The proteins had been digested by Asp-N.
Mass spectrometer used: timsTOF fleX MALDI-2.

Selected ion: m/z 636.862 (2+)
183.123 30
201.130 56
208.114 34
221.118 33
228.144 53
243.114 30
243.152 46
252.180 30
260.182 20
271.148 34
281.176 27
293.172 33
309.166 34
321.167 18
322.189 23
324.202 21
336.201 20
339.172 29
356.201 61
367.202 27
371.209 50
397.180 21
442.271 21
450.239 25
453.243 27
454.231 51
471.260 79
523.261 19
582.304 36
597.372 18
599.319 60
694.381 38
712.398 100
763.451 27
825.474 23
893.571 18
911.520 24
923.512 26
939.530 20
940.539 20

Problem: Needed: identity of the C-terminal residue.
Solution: Threonine (T)

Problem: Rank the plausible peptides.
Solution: DLKNQILNLTT
ID confidence: 99%

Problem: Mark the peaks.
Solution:
LNLT internal: 442.271
b_4-H2O: 453.243
b_4-NH3: 454.231
b_4: 471.260
b_5: 599.319
b_6-H2O: 694.381
b_6: 712.398
b_7: 825.474
b_8: 939.530
b_8 isotope: 940.539

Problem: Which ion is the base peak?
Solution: For m/z 712.398, the assignment is b_6: the first 6 residues (DLKNQI), charge 1+.

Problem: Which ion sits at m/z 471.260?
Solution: The peak at m/z 471.260 belongs to b_4, i.e. the first 4 residues (DLKN), charge 1+.

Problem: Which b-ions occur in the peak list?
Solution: b4, b5, b6, b7 and b8.